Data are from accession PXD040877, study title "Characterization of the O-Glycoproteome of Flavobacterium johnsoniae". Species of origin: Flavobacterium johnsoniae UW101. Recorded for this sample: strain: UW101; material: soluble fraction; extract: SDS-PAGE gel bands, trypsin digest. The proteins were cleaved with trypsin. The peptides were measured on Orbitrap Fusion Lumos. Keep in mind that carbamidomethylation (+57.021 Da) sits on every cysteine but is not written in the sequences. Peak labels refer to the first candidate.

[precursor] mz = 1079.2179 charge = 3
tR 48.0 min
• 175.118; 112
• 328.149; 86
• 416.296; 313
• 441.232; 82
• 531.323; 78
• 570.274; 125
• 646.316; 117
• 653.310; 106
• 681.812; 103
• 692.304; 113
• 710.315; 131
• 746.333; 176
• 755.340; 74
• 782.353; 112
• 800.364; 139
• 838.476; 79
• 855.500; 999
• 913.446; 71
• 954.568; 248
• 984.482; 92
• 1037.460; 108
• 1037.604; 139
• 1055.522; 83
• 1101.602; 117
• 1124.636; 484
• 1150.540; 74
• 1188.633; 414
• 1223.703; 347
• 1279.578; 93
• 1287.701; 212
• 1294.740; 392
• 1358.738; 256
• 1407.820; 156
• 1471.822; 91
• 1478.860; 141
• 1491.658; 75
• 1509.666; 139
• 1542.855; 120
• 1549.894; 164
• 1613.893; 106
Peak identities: y1 at 175.118, y3 at 416.296, y4 at 531.323, y7 at 855.500, y8 at 954.568, y9 at 1101.602, y10 at 1188.633, y11 at 1287.701, y12 at 1358.738, y13 at 1471.822, y14 at 1542.855, y15 at 1613.893, b7 at 710.315, b10 at 1037.460, b11 at 1150.540, b12 at 1279.578, b14 at 1509.666, y7-NH3 at 838.476, y9-CH4SO at 1037.604, y10-CH4SO at 1124.636, y11-CH4SO at 1223.703, y12-CH4SO at 1294.740, y13-CH4SO at 1407.820, y14-CH4SO at 1478.860, y15-CH4SO at 1549.894, b7-CH4SO at 646.316, b7-H2O at 692.304, b14-H2O at 1491.658, internal PTE at 328.149, internal PTEL at 441.232, internal PTELE at 570.274
Leading candidate: LGTSFGM[+15.9949]PTELETEIAALAVSM[+15.9949]VPNIDKIR, probability 99%
PTMs: oxidation on M7 and oxidation on M22; Elemental formula: C141H235N35O47S2; Calculated monoisotopic mass: 3234.6516 Da; Share of listed intensity explained: 86%; Source protein: Glutamate-1-semialdehyde 2,1-aminomutase (hemL, A5FIM3); Protein positions: 83-112; Species: Flavobacterium johnsoniae; Residues the ladder does not order: L1-M7, P8-E10, T13-E14, P24-I26, K28-I29